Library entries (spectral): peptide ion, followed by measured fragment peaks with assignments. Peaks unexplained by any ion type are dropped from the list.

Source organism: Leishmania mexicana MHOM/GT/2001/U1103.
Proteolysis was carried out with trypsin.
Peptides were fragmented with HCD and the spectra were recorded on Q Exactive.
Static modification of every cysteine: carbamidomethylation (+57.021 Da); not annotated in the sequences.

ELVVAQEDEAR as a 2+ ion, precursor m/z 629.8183
(199.144 4) <int VV>; (200.103 3) <int AQ>; (215.139 91) <a2>; (225.124 10) <b2-H2O>; (229.128 3) <y2-NH3>; (243.134 64) <b2>
(246.155 22) <y2>; (324.193 11) <b3-H2O>; (342.201 17) <b3>; (375.198 24) <y3>; (490.228 20) <y4>; (619.268 13) <y5>
(730.305 5) <y6-NH3>; (747.328 35) <y6>; (818.364 100) <y7>; (917.434 69) <y8>; (1016.501 31) <y9>
ID confidence: almost certain, 99%

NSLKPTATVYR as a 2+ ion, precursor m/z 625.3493
(184.072 4) <b2-H2O>; (202.082 16) <b2>; (242.186 4) <int LK>; (252.134 2) <int PTA-H2O>; (270.144 3) <int PTA>; (297.156 9) <b3-H2O>
(298.140 3) <b3-NH3>; (315.166 8) <b3>; (321.155 3) <y2-NH3>; (338.181 1) <y2>; (371.193 4) <int PTAT>; (420.226 1) <y3-NH3>
(437.253 1) <y3>; (470.258 2) <int PTATV>; (538.298 2) <y4>; (609.335 3) <y5>; (710.382 5) <y6>; (789.431 4) <y7-H2O>
(790.415 4) <y7-NH3>; (807.436 100) <y7>; (935.530 15) <y8>; (1048.618 3) <y9>
ID confidence: almost certain, 99%